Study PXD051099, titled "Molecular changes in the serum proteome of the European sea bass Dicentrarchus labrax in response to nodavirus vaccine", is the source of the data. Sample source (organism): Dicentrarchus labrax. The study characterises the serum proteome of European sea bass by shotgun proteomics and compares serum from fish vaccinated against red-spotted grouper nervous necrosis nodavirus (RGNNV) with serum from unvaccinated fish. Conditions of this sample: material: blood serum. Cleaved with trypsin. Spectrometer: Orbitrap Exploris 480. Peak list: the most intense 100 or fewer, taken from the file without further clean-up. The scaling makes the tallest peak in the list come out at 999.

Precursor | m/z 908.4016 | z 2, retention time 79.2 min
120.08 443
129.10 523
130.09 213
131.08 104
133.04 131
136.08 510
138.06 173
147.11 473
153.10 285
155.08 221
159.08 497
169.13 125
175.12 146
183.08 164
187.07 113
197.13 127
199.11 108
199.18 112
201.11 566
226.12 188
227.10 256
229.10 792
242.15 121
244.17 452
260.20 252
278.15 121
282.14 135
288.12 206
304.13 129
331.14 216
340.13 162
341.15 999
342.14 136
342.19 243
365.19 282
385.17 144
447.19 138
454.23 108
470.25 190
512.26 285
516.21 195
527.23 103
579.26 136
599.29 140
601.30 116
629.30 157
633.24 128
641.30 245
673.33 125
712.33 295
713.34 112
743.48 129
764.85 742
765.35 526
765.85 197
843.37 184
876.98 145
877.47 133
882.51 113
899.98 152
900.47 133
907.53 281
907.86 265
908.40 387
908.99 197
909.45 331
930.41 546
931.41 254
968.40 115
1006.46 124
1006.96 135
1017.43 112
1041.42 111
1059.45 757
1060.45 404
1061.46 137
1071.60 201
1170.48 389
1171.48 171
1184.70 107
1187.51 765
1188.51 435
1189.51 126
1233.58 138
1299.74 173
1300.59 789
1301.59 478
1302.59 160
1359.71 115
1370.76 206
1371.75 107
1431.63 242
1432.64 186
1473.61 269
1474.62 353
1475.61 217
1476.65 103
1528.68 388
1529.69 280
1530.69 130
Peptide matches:
  TGEPMLQESMAEFSMK - very high
Molecular formula: C76H122N18O27S3; Theoretical neutral mass: 1814.7889 Da; Precursor error: -0.1 ppm; Intensity explained: 60%; Bond coverage: 14 of 15; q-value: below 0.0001; Protein's organism: Dicentrarchus labrax; Precursor neutral mass: 1814.789 Da; Stretches of unproven order: T1-G2
Fragment annotation: F immonium = 120.08, y1-H2O = 129.10, y1-NH3 = 130.09, a2 = 131.08, y1 = 147.11, b2 = 159.08, int(GE) = 187.07, int(EP-CO) = 199.11, int(PM-CO) = 201.11, int(EP) = 227.10, int(PM) = 229.10, int(LQ) = 242.15, y2 = 278.15, b3 = 288.12, y3 = 365.19, b4 = 385.17, int(PMLQ) = 470.25, y4 = 512.26, b5 = 516.21, int(PMLQE) = 599.29, a6 = 601.30, b6 = 629.30, y5 = 641.30, y6 = 712.33, y6 isotope = 713.34, y13 2+ = 764.85, y13 2+ isotope = 765.35, y13 2+ 2nd isotope = 765.85, y7 = 843.37, precursor 2+ = 908.40, y8 = 930.41, y8 isotope = 931.41, y9 = 1059.45, y9 isotope = 1060.45, y9 2nd isotope = 1061.46, y10-NH3 = 1170.48, y10-NH3 isotope = 1171.48, y10 = 1187.51, y10 isotope = 1188.51, y10 2nd isotope = 1189.51, y11 = 1300.59, y11 isotope = 1301.59, y11 2nd isotope = 1302.59, y12 = 1431.63, y12 isotope = 1432.64, y13 = 1528.68, y13 isotope = 1529.69, y13 2nd isotope = 1530.69